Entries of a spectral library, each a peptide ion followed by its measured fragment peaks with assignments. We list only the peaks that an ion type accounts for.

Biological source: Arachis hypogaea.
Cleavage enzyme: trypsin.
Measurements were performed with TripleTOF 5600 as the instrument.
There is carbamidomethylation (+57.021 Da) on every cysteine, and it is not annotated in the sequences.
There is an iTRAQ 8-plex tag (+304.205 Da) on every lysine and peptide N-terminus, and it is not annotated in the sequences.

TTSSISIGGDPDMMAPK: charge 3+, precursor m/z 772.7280
274.688;13 [y2++],
305.214;16 [tag ion],
406.252;11 [b1],
451.316;76 [y1],
507.315;9 [b2],
548.378;100 [y2],
576.334;8 [b3-H2O],
594.335;18 [b3],
619.420;20 [y3],
663.350;8 [b4-H2O],
681.372;36 [b4],
750.442;21 [y4],
766.465;12 [a5],
776.452;20 [b5-H2O],
794.461;26 [b5],
863.478;41 [b6-H2O],
881.485;29 [b6],
976.567;18 [b7-H2O],
994.566;9 [b7],
1093.577;15 [y7],
1108.617;7 [b9],
1223.663;17 [b10],
1435.713;10 [b12]
Confidence: confident

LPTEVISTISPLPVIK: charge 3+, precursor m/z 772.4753
280.164;5 [internal ISP-H2O],
298.175;10 [internal ISP],
390.300;13 [a1],
418.292;100 [b1],
451.315;28 [y1],
564.392;14 [y2],
598.381;4 [b3-H2O],
663.464;4 [y3],
745.429;24 [b4],
760.525;28 [y4],
844.505;9 [b5],
957.583;6 [b6],
970.660;9 [y6],
1026.623;4 [b7-H2O],
1057.680;4 [y7],
1127.666;7 [b8-H2O]
Confidence: confident